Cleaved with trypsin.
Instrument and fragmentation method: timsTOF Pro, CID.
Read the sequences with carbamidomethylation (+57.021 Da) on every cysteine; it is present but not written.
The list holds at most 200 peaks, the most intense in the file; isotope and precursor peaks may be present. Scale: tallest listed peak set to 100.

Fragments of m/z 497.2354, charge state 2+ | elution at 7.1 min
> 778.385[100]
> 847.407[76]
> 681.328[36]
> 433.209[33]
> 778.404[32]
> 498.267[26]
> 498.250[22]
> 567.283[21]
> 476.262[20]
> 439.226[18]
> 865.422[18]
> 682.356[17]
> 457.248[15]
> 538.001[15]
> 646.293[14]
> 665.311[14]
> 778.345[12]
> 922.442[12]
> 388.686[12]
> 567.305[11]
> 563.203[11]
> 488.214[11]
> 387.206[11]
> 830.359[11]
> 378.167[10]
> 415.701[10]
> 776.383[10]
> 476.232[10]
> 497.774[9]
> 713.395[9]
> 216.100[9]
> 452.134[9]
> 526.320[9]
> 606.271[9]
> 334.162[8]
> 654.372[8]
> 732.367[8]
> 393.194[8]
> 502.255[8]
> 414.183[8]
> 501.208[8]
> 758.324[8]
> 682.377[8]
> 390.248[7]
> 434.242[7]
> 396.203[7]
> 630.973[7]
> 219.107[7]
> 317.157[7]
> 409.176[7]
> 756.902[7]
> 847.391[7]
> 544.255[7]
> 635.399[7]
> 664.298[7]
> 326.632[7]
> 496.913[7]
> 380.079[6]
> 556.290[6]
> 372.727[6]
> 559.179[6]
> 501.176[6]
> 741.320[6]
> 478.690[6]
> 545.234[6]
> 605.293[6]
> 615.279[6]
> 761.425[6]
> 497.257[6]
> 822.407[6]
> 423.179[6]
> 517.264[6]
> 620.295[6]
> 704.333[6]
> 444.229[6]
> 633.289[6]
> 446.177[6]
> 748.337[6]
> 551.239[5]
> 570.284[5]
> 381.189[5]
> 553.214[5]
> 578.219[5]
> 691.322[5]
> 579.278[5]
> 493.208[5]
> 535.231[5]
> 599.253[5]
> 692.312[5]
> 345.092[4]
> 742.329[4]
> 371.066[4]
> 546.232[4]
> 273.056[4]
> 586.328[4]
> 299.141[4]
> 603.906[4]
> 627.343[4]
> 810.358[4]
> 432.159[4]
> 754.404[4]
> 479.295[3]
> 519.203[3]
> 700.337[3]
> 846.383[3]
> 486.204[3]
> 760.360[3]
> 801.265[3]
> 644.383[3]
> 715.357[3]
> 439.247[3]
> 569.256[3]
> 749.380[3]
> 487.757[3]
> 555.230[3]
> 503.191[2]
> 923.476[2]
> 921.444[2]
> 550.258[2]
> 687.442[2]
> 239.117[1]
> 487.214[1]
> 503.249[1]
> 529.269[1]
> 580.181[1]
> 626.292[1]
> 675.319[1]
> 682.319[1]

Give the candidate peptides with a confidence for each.
AGSPNQYEK (prob. 0.99)

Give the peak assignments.
y6 = 778.385; y5 = 681.328; y7^2 = 433.209; y4 = 567.283; y3 = 439.226; y7 = 865.422; y8 = 922.442; b3 = 216.100; y7-H2O = 847.391; y5-NH3 = 664.298; y6-NH3^2 = 381.189; internal-SPN = 299.141; y6-H2O = 760.360; y4-NH3 = 550.258

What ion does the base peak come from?
The ion y6 accounts for m/z 778.385: the last 6 residues (PNQYEK), charge 1+.